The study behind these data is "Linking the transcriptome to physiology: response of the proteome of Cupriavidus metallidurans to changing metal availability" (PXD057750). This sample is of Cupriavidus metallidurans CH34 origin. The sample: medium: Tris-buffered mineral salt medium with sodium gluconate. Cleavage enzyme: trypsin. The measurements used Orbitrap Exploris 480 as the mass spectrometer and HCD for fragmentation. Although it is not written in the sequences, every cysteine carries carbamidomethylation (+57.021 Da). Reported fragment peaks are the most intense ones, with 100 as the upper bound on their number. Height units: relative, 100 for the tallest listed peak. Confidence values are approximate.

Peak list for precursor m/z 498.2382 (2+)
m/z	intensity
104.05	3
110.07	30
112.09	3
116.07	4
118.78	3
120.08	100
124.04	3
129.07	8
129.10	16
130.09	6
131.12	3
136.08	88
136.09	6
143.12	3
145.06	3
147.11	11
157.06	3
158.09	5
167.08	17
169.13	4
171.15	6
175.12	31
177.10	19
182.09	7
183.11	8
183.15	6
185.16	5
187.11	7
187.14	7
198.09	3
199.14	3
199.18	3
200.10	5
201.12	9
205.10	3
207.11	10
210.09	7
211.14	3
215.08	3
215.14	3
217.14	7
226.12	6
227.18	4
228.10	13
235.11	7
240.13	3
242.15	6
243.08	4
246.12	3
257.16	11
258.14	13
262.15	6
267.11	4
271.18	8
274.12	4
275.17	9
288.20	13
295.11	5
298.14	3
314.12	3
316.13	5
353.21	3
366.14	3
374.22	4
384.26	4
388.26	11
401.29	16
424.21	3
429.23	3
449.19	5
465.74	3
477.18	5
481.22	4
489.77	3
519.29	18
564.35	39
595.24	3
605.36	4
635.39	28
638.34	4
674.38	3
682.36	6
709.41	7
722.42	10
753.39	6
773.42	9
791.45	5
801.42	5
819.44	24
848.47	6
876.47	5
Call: (-17.03)-QMAYMIQK
Reliability: firm, 99%
Other possibilities: nothing close
Chemical formula: C44H70N10O12S2 | Theoretical neutral mass: 994.4616 Da | Intensity explained: 26% | Backbone bonds with an ion: 6 of 7 | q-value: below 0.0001 | Source protein: Small ribosomal subunit protein bS6 (rpsF, Q1LLW8) | Species: Cupriavidus metallidurans | Measured neutral mass: 994.462 Da
Interpreted peaks: y1 (147.11); y2 (275.17); y3 (388.26); y4 (519.29); y5 (682.36); y6 (753.39); b2 (243.08); b3 (314.12); b4 (477.18); y1-18 (129.10); y1-17 (130.09); y2-18 (257.16); y2-17 (258.14); a2 (215.08); a4 (449.19); imm. M (104.05); imm. Y (136.08)